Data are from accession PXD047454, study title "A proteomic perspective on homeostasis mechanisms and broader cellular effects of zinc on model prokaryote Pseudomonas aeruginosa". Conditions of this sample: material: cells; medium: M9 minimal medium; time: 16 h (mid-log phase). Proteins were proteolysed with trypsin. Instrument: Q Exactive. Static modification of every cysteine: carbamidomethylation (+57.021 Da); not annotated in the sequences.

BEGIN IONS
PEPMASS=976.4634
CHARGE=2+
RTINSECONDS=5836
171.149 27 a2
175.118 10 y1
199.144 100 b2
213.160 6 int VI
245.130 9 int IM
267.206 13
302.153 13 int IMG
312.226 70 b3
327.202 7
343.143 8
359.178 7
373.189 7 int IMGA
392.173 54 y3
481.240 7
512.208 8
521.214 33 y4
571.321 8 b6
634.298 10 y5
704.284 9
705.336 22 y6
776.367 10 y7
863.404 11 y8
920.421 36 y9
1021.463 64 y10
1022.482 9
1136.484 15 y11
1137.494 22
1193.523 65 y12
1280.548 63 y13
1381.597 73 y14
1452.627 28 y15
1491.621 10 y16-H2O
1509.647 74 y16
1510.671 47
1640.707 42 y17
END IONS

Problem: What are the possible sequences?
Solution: VVIMGATSGDTGSAAIEGCR [99%]